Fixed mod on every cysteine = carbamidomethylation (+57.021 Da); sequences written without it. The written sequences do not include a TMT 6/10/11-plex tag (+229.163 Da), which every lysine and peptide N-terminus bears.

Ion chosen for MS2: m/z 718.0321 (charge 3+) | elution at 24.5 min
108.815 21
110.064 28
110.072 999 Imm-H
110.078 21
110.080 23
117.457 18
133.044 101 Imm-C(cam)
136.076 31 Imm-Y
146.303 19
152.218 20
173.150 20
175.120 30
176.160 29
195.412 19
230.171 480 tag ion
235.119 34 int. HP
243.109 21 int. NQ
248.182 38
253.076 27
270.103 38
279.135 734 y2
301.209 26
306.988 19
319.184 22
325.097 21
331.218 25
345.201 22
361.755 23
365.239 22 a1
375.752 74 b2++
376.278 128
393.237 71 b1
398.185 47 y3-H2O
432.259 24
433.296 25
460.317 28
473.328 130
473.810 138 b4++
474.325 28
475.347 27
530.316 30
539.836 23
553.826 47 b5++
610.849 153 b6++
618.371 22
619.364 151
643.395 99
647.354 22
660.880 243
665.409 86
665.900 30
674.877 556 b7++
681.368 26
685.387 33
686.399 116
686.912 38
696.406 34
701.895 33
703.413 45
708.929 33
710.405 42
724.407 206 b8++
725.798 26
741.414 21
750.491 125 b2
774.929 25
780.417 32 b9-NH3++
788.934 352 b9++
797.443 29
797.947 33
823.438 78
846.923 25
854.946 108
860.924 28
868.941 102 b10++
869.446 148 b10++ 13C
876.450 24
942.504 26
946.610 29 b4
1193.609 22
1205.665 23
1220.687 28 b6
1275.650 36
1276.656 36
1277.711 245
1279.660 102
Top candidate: YKPVCNQVECHPY [99%]
Formula: C90[13C]8H148N22[15N]2O26S2 | Explained intensity: 61% | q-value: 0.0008 | Peptide ends: one end was not made by the enzyme | Order not fixed by the main ion series: P3-V4, P12-Y13

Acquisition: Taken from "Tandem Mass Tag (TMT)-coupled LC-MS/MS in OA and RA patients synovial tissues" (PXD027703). Organism: Homo sapiens. Experimental condition: run type: fraction series; material: synovial tissue; mixed groups: rheumatoid arthritis pools and osteoarthritis pools; extract: high pH reversed-phase peptide fraction. The digest was prepared with trypsin. MS instrument: Q Exactive | fragmentation: HCD.